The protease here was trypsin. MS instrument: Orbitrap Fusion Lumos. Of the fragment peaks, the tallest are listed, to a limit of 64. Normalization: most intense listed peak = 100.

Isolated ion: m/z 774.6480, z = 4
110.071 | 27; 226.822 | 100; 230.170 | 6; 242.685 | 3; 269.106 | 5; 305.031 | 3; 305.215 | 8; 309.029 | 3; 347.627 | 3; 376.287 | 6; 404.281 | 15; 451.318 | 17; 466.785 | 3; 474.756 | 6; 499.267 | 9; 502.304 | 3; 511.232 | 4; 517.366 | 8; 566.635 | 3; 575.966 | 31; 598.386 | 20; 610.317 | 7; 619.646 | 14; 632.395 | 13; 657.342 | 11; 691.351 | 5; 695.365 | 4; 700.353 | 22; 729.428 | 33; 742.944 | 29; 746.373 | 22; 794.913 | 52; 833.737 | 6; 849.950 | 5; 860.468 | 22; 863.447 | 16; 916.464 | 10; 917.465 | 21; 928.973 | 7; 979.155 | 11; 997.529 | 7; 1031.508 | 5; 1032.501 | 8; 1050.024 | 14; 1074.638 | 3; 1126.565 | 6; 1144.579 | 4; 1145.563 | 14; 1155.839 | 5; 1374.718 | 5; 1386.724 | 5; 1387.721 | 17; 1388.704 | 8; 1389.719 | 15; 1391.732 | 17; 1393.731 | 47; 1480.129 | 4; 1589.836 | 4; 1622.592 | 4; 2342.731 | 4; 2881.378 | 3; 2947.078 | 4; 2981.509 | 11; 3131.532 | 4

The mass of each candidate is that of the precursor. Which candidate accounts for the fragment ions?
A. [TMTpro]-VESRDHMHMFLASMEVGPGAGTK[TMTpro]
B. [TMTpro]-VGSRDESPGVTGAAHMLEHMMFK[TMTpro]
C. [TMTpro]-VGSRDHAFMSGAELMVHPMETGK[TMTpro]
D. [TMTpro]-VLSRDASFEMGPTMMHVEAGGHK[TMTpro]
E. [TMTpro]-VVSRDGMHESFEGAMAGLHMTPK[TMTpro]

Which one? B, [TMTpro]-VGSRDESPGVTGAAHMLEHMMFK[TMTpro].

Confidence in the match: 99%
Ion assignments:
ion	m/z
y1	451.318
y2	598.386
y3	729.428
y4	860.468
y5	997.529
y5^2	499.267
y6	1126.565
b1	404.281
b6^2	474.756
b11	1389.719
b11^2	695.365
b14^2	794.913
b15^2	863.447
b15^3	575.966
b16^2	928.973
b16^3	619.646
b17^3	657.342
b18^2	1050.024
b18^3	700.353
a1	376.287
HM internal	269.106
HMLE internal	511.232
Imm-H	110.071
whole tag	305.215